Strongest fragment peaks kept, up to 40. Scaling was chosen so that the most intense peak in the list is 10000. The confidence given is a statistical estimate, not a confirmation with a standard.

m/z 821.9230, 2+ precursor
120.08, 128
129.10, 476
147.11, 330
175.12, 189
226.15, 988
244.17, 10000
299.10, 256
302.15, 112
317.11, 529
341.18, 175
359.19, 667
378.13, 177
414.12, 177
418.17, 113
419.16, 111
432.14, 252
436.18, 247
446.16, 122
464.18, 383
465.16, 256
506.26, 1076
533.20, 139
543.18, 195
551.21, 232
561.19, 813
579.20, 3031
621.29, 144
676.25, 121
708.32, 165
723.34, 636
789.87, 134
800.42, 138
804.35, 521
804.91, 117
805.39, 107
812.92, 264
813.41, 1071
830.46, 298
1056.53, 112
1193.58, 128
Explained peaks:
120.08  immonium F
175.12  y1
302.15  b3-H2O
812.92  p-H2O^2+
813.41  p-NH3^2+
830.46  y8
1056.53  y10-NH3
1193.58  y11-NH3
Putative peptide: FTAIHQDNRGVSAAR, 0.60; else none of these, 0.40

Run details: Sample origin: Akkermansia muciniphila ATCC BAA-835. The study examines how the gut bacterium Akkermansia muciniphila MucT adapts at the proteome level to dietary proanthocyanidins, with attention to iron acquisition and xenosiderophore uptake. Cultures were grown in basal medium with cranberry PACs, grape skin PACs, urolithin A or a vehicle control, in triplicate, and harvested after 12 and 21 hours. Sample details: strain: MucT (ATCC BAA-835); material: cells; medium: basal medium; treatment: vehicle control; time: 21 h. Cleaved with trypsin. Which instrument and fragmentation? Orbitrap Exploris 480 and HCD.